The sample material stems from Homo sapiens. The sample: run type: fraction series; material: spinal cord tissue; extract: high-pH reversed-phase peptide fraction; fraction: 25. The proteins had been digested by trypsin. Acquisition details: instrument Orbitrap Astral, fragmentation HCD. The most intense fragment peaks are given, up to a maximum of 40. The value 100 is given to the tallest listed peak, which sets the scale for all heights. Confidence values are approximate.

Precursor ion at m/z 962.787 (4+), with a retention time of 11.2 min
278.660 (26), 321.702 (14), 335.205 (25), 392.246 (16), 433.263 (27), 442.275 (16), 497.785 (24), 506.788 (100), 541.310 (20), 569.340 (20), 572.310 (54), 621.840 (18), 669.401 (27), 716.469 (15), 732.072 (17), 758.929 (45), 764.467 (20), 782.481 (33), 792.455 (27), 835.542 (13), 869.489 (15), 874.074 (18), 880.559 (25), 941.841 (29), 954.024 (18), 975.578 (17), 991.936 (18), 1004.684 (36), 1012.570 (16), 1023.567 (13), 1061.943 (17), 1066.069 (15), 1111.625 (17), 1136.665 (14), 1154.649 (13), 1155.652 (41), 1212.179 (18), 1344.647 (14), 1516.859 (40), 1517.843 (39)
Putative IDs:
1) [TMTpro]-HNLITEMVALNPDFK[TMTpro]PPADYK[TMTpro]PPATR | 0.90
Modified residues: a TMTpro tag on the N-terminus, a TMTpro tag on K15 and a TMTpro tag on K21
Theoretical neutral mass: 3847.1276 Da
Backbone bonds with an ion: 11 of 25
Organism: Homo sapiens
Neutral mass: 3847.119 Da
Residues the ladder does not order: T5-E6, A9-N11, P12-K15, P16-D19, Y20-K21, P22-R26
Fragment matches:
ion	m/z
b2 2+	278.66
b3 2+	335.21
b5-H2O 2+	433.26
b1	442.28
b6-H2O 2+	497.79
b6 2+	506.79
y5	541.31
b7 2+	572.31
b8 2+	621.84
b3	669.40
y11 2+	758.93
b4-H2O	764.47
b4	782.48
PDFK[TMTpro] internal	792.46
y18 3+	869.49
b6	1012.57
y7	1136.67
y15 2+	1154.65
y11	1516.86